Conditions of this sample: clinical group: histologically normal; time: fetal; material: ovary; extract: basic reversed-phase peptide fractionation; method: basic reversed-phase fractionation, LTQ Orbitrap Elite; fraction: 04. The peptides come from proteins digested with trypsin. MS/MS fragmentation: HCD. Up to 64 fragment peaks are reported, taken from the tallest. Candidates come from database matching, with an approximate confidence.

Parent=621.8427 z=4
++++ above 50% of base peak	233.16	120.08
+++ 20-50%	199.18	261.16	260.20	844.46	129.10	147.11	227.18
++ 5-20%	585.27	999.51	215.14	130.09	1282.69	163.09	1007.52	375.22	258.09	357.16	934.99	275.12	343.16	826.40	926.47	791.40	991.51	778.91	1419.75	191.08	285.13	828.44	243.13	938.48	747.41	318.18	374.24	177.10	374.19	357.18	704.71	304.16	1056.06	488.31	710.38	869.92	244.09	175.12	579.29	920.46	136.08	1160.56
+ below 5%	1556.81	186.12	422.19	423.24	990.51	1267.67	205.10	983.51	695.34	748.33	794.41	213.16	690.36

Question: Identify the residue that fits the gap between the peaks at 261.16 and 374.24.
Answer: gap=113.08; residue=leucine or isoleucine (L/I); residue mass=113.08

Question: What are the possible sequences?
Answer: FLLLENVVHHFKYPC(+57.02)VLDLK
Chance of being right: 99%

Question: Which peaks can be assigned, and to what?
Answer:
120.08: imm F
129.10: y1-H2O
130.09: y1-NH3
136.08: imm Y
147.11: y1
199.18: internal LL-CO
213.16: internal VL
215.14: internal LE-CO
227.18: internal LL
233.16: a2
243.13: internal LE
244.09: internal EN
258.09: internal PC(+57.02)
260.20: y2
261.16: b2
275.12: internal HH
285.13: internal HF
343.16: internal ENV
357.16: internal PC(+57.02)V
357.18: internal LEN
374.19: internal VHH
374.24: b3
375.22: y3
422.19: internal HHF
488.31: y4
585.27: internal PC(+57.02)VLD
710.38: y11++
747.41: y6
778.91: y12++
828.44: y13++
844.46: y7
926.47: y15-NH3++
934.99: y15++
999.51: y16++
1007.52: y8
1056.06: y17++
1282.69: y10
1419.75: y11
1556.81: y12